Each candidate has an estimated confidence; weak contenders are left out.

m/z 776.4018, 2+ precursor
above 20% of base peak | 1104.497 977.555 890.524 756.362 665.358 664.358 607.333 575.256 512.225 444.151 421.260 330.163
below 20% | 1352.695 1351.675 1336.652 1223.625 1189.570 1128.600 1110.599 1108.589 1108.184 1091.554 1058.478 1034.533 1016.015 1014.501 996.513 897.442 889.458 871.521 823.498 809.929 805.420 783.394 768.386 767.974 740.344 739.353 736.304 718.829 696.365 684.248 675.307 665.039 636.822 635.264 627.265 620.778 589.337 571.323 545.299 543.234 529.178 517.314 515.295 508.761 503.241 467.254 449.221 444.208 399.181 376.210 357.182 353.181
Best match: TVENMSIIGWFVR (confidence 99%)
Modifications: none
Theoretical neutral mass: 1550.7915 Da
Intensity explained: 30%
Backbone bonds with an ion: 8 of 12
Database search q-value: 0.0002
Organism: Homo sapiens
Neutral mass: 1550.789 Da
Ions assigned:
421.260 → y3 +FVR
607.333 → y4 +W
664.358 → y5 +G
890.524 → y7 +II
977.555 → y8 +S
1108.589 → y9 +M
1351.675 → y11 +EN
330.163 → b3 +TVE
444.208 → b4 +N
575.256 → b5 +M
1091.554 → y9-NH3

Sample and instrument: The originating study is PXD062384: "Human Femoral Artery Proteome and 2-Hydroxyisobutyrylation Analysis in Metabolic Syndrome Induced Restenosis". This sample is of Homo sapiens origin. The peptides come from proteins digested with trypsin. The instrument was timsTOF Pro. The software merged each recognised isotope cluster into one peak at charge 1.